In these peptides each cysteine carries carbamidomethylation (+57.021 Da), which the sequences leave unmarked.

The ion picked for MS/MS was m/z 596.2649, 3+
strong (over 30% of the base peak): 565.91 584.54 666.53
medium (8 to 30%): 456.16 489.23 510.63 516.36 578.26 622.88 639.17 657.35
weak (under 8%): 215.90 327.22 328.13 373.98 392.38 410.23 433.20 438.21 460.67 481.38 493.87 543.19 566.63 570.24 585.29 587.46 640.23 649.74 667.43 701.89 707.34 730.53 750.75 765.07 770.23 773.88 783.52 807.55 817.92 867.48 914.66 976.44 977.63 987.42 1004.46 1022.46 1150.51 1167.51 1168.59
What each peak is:
328.13: b3
438.21: b4-H2O
456.16: b4
460.67: y7++
489.23: y4
493.87: b9-H2O++
510.63: y13-H2O+++ or y13-NH3+++
516.36: y13+++
543.19: b5
565.91: y9++
584.54: b10++
622.88: y10++
639.17: b6-H2O
649.74: b11++
657.35: b6 or y11-H2O++
666.53: y11++
707.34: b12++
730.53: y12++
1004.46: b9
1167.51: b10
1168.59: b10 isotope
Possible identities: {"(pyro)-QESQSNPLHYMDQAR": "99%"}
Chemical formula: C74H111N23O27S
Precursor mass error: -0.7 ppm

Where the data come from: Origin (species): Arabidopsis thaliana. Digestion protease: trypsin. Measurements were performed with LTQ Orbitrap Velos as the instrument. Low-resolution MS/MS; allow 0.5 m/z on fragment masses.